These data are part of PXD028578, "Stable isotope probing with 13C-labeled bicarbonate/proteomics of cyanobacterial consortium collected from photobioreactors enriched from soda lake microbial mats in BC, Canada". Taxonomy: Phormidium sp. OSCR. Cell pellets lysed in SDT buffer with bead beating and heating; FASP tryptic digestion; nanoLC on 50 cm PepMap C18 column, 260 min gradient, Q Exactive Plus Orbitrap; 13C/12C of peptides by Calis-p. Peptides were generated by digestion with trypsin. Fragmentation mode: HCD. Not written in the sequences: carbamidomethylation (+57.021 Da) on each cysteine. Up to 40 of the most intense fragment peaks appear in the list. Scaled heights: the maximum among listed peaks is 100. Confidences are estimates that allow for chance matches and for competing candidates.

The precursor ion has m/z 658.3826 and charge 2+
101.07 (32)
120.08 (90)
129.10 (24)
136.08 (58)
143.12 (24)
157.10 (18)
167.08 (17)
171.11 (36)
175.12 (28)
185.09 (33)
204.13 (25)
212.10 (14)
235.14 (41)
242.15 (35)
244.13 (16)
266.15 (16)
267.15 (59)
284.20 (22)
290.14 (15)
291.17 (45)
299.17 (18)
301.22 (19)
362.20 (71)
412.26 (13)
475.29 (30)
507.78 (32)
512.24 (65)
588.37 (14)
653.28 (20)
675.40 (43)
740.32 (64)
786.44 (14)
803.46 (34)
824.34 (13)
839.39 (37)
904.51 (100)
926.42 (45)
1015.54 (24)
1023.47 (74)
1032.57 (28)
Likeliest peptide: LGLQTQSLIASGK
Confidence: 99%
Modified residues: none | Calculated mass: 1314.7507 Da | Bonds covered: 10 of 12 | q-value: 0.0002 | Measured neutral mass: 1314.751 Da
Fragment assignments: 101.07 [imm Q], 129.10 [y(1)-H2O], 143.12 [a(2)], 171.11 [b(2)], 204.13 [y(2)], 284.20 [b(3)], 291.17 [y(3)], 299.17 [GLQ internal], 362.20 [y(4)], 412.26 [b(4)], 475.29 [y(5)], 507.78 [y(10)-H2O++], 588.37 [y(6)], 675.40 [y(7)], 786.44 [y(8)-NH3], 803.46 [y(8)], 904.51 [y(9)], 1015.54 [y(10)-NH3], 1032.57 [y(10)]